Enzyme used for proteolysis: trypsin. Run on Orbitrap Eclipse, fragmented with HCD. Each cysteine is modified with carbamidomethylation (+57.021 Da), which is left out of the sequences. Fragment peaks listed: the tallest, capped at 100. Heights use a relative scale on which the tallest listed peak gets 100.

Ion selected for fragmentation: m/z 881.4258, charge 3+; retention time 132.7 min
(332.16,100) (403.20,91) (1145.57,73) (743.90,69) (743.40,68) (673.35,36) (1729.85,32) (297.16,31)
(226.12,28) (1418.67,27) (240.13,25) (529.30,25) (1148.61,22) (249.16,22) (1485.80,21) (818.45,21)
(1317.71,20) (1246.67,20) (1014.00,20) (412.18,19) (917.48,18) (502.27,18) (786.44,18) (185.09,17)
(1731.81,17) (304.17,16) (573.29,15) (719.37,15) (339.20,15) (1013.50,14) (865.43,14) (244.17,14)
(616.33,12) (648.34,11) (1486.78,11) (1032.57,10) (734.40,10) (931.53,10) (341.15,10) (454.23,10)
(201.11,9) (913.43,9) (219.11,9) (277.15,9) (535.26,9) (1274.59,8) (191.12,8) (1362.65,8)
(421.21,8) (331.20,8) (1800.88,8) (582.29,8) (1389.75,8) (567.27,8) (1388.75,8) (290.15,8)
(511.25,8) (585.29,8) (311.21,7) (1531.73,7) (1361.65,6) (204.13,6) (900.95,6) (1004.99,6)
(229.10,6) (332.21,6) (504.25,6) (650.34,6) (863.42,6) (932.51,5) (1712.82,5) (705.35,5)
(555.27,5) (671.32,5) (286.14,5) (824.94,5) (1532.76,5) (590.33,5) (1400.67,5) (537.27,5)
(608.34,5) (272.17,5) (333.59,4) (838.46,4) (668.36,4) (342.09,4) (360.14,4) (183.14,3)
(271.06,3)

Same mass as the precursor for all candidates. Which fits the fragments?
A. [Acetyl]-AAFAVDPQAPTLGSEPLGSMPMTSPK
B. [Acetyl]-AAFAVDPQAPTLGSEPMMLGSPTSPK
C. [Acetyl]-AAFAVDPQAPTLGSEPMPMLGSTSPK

Answer: B

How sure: 99%
Explained peaks: 332.16 (b3) | 403.20 (b4) | 1145.57 (y11) | 673.35 (y7) | 1729.85 (y17) | 297.16 (internal PQA) | 226.12 (internal PQ) | 1418.67 (y14) | 529.30 (y5) | 1014.00 (y20²⁺ 13C) | 412.18 (internal DPQA) | 917.48 (y9) | 502.27 (b5) | 786.44 (y8) | 185.09 (b2) | 304.17 (a3) | 573.29 (y11²⁺) | 1013.50 (y20²⁺) | 865.43 (y17²⁺) | 244.17 (y2) | 616.33 (y6) | 341.15 (internal DPQ) | 201.11 (internal PM-CO) | 913.43 (b9) | 219.11 (internal AF) | 191.12 (internal AF-CO) | 1362.65 (y13 13C) | 331.20 (y3) | 1800.88 (y18) | 290.15 (internal AFA) | 585.29 (internal PTLGSE) | 1531.73 (y15) | 1361.65 (y13) | 900.95 (y18²⁺) | 1004.99 (y20-NH3²⁺) | 229.10 (internal PM) | 1712.82 (y17-NH3) | 286.14 (internal AVD) | 1400.67 (y14-H2O) | 608.34 (internal PQAPTL) | 360.14 (internal PMM)
Probably mixed in: LYPAAVDTIVAIMAEGK (2+, m/z 881.47): 204.13 (y2) | 277.15 (b2) | 535.26 (y5) | 648.34 (y6) | 719.37 (y7) | 818.45 (y8) | 931.53 (y9) | 1032.57 (y10) | 1246.67 (y12) | 1317.71 (y13) | 1388.75 (y14) | 1485.80 (y15)